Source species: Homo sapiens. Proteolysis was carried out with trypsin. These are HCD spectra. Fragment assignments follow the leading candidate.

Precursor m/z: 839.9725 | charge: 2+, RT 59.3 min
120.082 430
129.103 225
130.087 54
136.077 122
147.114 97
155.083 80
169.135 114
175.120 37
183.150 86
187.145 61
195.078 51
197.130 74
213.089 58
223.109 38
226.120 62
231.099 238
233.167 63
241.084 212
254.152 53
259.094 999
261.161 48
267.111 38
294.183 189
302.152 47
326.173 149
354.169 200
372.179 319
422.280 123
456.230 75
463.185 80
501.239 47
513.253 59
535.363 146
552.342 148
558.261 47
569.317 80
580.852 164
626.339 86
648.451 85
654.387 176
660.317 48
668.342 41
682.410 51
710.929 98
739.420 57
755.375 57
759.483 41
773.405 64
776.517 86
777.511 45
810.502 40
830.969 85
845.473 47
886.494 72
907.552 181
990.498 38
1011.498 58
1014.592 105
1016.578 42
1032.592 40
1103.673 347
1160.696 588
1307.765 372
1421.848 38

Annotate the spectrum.
147.114 (y1 +K), 294.183 (y2 +F), 422.280 (y3 +K), 535.363 (y4 +L), 648.451 (y5 +I), 907.552 (y7 +MQ), 1103.673 (y9 +PV), 552.342 (y9++), 1160.696 (y10 +G), 580.852 (y10++), 1307.765 (y11 +F), 654.387 (y11++), 710.929 (y12++ +I), 259.094 (b2 +EE), 372.179 (b3 +I), 129.103 (y1-H2O), 130.087 (y1-NH3), 759.483 (y6-NH3), 241.084 (b2-H2O), 354.169 (b3-H2O), 501.239 (b4-H2O), 558.261 (b5-H2O), 231.099 (a2), 830.969 (precursor-H2O++), 155.083 (GP internal), 169.135 (PV-CO internal), 197.130 (PV internal), 233.167 (IF-CO internal), 254.152 (GPV internal), 261.161 (IF internal), 302.152 (FGP internal), 456.230 (PVMQ internal), 569.317 (PVMQI internal), 120.082 (F immonium)

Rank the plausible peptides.
EEIFGPVMQILKFK (99%)

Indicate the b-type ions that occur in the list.
b2 and b3.